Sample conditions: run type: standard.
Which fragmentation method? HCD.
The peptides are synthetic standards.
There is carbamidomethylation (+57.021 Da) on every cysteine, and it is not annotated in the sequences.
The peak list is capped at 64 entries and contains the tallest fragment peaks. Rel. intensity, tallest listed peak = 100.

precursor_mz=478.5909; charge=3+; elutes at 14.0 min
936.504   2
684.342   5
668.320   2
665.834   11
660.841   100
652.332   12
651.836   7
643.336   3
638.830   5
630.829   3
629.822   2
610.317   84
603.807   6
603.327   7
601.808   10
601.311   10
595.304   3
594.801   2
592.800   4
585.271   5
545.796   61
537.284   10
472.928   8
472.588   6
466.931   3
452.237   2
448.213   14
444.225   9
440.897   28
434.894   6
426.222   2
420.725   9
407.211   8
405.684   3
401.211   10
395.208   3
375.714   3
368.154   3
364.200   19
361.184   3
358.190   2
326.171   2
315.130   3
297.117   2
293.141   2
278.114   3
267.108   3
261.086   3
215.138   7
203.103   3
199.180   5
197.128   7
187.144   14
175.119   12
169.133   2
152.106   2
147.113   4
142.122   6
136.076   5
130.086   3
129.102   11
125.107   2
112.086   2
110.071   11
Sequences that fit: {"LTEHLRVHSGER": "99%"}
Modified residues: none | Elemental formula: C60H100N22O19 | Share of listed intensity explained: 75% | Bond coverage: 9 of 11 | Precursor neutral mass: 1432.751 Da
Interpreted peaks:
- Imm-H, 110.071
- Imm-R-NH3, 112.086
- y1, 175.119
- a2, 187.144
- b2-H2O, 197.128
- b2, 215.138
- int EH, 267.108
- y5²⁺, 293.141
- b3-H2O, 326.171
- y3, 361.184
- y9³⁺, 364.200
- int TEH, 368.154
- b6²⁺, 375.714
- y10³⁺, 407.211
- y7²⁺, 420.725
- y11³⁺, 440.897
- y4, 448.213
- precursor-H2O³⁺, 472.588
- y9-NH3²⁺, 537.284
- y9²⁺, 545.796
- y5, 585.271
- y10-H2O²⁺, 601.311
- y10-NH3²⁺, 601.808
- y10²⁺, 610.317
- y11-H2O²⁺, 651.836
- y11-NH3²⁺, 652.332
- y11²⁺, 660.841
- y6, 684.342
- y8-NH3, 936.504